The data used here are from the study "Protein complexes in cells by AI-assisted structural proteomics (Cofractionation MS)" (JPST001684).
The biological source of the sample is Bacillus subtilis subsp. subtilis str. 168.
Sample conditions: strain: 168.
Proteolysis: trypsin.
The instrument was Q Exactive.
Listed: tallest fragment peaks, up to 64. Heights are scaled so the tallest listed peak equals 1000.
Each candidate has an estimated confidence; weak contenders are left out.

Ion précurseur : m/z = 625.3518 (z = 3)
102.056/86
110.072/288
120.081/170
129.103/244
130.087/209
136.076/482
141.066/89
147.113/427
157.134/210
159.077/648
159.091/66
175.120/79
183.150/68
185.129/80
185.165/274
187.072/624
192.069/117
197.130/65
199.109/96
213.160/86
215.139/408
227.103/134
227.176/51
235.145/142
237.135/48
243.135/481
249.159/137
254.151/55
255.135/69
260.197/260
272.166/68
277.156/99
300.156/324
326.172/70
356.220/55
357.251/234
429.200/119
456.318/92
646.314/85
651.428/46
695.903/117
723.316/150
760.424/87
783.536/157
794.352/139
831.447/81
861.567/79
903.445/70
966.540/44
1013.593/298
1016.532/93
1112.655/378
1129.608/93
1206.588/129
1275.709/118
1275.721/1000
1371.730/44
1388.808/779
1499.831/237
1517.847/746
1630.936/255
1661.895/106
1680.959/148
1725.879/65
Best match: LVPEVMEHALALDVPLK (fairly high)
Modified residues: none; Error: -2.5 ppm; Share of listed intensity explained: 19%; From protein: DNA polymerase I (polA, O34996); Residues: 851-867
Ion assignments: 102.056 (imm. E), 110.072 (imm. H), 129.103 (y1-H2O+), 130.087 (y1-NH3+), 147.113 (y1+), 185.165 (a2+), 213.160 (b2+), 260.197 (y2+), 357.251 (y3+), 456.318 (y4+), 831.447 (y15++), 1661.895 (y15+)